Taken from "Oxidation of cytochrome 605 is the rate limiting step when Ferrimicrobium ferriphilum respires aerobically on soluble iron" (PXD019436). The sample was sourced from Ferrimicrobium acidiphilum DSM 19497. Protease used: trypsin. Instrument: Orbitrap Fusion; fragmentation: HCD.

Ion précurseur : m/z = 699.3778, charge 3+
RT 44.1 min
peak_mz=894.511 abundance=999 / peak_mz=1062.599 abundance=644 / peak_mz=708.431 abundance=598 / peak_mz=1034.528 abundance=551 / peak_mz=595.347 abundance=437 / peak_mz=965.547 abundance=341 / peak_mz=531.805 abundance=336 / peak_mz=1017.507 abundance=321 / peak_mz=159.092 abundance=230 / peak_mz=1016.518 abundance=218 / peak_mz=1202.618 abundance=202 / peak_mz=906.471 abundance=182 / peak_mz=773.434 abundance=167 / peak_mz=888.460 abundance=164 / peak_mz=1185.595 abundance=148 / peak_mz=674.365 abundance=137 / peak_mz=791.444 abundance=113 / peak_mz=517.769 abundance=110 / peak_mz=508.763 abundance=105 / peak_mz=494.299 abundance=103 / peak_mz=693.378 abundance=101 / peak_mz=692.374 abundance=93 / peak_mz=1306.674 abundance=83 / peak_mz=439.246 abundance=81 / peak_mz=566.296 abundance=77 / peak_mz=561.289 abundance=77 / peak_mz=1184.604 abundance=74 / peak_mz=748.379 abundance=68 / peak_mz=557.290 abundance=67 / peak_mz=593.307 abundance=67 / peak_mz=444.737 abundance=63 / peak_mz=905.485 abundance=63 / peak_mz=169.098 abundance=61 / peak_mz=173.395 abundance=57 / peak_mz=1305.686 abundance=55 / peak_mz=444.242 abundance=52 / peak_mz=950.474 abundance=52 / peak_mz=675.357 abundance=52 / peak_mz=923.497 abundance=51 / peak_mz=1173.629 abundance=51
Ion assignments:
W immonium: 159.092
internal-PA: 169.098
y7-NH3++: 439.246
b8-H2O++: 444.737
y4: 494.299
b9-H2O++: 508.763
b9++: 517.769
y9++: 531.805
b10-H2O++: 557.290
b10++: 566.296
y5: 595.347
b6-H2O: 674.365
b6: 692.374
p-H2O+++: 693.378
y6: 708.431
b7-H2O: 773.434
b7: 791.444
b8-H2O: 888.460
y7: 894.511
b8: 906.471
y8: 965.547
b9-H2O: 1016.518
b9-NH3: 1017.507
b9: 1034.528
y9: 1062.599
y10-NH3: 1173.629
b11-H2O: 1184.604
b11-NH3: 1185.595
b11: 1202.618
y11: 1305.686
Call: QALQ(deam)HLVDQPAWITSFLK - 0.90
Mods: deamidation on Q4
Calculated monoisotopic mass: 2095.1102 Da
Precursor error: +0.6 ppm
From protein: Periplasmic oligopeptide-binding protein (oppA, A0A0D8FXN5)
Observed mass: 2095.112 Da